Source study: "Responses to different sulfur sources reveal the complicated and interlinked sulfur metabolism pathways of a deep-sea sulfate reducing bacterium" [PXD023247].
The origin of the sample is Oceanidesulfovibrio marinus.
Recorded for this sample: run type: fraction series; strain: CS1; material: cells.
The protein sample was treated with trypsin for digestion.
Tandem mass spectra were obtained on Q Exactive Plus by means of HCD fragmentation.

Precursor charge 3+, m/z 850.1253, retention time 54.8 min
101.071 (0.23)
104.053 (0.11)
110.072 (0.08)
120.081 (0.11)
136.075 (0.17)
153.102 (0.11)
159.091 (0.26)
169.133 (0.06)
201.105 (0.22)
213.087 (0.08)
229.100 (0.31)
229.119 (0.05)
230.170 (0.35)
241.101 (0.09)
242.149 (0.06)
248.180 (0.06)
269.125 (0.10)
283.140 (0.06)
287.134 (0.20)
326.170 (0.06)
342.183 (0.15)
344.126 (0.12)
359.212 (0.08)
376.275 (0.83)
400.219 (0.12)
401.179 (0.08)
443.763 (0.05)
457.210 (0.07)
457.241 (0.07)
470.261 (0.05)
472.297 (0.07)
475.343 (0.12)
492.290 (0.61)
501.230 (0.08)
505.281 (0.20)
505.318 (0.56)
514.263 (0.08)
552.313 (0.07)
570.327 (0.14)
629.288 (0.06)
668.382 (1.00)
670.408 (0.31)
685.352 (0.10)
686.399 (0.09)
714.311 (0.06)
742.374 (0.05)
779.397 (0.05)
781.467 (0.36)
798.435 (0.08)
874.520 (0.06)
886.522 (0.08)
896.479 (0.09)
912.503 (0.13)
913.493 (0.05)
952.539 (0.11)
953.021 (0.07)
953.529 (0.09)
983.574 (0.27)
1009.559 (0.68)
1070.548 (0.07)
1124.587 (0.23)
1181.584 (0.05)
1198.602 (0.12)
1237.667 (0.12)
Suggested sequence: ASQLGLDISNAQIIDPMLYEK[+229.1629]
Posterior probability: 0.99
Chemical formula: C110[13C]4H187N26[15N]O36S
Precursor mass error: +3.3 ppm
Matched intensity: 69%
Bond coverage: 16 of 20
Measured neutral mass: 2547.354 Da
Assigned peaks: 376.275 (y1); 505.318 (y2); 668.382 (y3); 781.467 (y4); 912.503 (y5); 1009.559 (y6); 505.281 (y6^2); 1124.587 (y7); 1237.667 (y8); 287.134 (b3); 400.219 (b4); 457.241 (b5); 570.327 (b6); 685.352 (b7); 798.435 (b8); 1070.548 (b11); 1198.602 (b12); 269.125 (b3-H2O); 552.313 (b6-H2O); 1181.584 (b12-NH3); 201.105 (internal-PM-CO); 213.087 (internal-DP); 229.100 (internal-PM); 229.119 (internal-LD); 242.149 (internal-QL); 326.170 (internal-IDP); 342.183 (internal-PML); 344.126 (internal-DPM); 401.179 (internal-SNAQ); 457.210 (internal-IDPM); 470.261 (internal-QIID); 101.071 (imm. Q); 104.053 (imm. M); 136.075 (imm. Y); 230.170 (cleaved tag)